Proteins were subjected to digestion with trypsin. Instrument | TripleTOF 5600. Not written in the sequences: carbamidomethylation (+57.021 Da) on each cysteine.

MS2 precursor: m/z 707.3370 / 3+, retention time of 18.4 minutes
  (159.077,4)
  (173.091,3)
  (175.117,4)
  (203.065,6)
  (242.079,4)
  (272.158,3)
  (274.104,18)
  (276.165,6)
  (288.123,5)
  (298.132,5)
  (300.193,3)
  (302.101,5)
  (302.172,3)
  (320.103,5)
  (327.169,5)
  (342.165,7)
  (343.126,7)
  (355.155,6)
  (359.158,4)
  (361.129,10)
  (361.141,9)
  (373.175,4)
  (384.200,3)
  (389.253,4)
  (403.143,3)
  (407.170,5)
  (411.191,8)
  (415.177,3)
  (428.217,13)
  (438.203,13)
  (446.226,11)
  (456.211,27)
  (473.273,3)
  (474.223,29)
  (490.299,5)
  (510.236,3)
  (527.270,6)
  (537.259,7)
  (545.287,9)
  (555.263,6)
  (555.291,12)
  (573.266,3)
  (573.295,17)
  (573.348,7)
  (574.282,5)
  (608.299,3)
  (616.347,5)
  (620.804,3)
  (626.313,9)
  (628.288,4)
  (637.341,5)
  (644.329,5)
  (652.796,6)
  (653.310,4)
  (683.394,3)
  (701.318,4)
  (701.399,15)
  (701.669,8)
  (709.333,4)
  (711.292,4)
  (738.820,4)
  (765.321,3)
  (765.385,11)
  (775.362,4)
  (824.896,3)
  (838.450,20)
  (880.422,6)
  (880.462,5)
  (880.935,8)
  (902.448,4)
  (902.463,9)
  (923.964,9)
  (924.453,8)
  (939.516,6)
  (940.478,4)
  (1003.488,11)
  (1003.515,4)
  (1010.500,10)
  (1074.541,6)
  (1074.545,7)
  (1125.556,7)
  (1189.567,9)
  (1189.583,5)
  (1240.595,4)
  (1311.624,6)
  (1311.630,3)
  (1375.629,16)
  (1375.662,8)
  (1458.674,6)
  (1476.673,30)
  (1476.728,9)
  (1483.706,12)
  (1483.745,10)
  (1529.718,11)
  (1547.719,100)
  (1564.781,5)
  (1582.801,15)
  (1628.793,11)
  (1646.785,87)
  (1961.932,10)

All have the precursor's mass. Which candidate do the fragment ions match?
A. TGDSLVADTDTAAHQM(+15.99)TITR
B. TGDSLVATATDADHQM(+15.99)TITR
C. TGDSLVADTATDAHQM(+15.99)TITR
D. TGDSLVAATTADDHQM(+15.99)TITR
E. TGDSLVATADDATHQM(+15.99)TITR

TGDSLVATADDATHQM(+15.99)TITR, candidate E.

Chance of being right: 99%
Peak labels: 159.077: b2, 173.091: AT internal, 175.117: y1, 203.065: DS internal, 274.104: b3, 276.165: y2, 288.123: TAD internal, 300.193: SLV internal, 302.101: ADD internal, 343.126: b4-H2O, 359.158: ATAD internal, 361.141: b4, 373.175: GDSL internal, 389.253: y3, 446.226: a5, 456.211: b5-H2O, 473.273: y4-NH3, 474.223: b5, 490.299: y4, 573.295: b6, 620.804: y11-CH4SO++, 626.313: b7-H2O, 637.341: y5, 644.329: b7, 652.796: y11++, 701.399: y6-CH4SO, 701.669: precursor-NH3+++, 765.385: y6, 838.450: y7-CH4SO, 880.422: y16++, 902.448: y7, 923.964: y17++, 1003.488: y8, 1074.541: y9, 1189.567: y10, 1240.595: y11-CH4SO, 1311.630: y12-CH4SO, 1375.629: y12, 1458.674: y13-H2O, 1476.673: y13, 1529.718: y14-H2O, 1547.719: y14, 1628.793: y15-H2O, 1646.785: y15, 1961.932: y18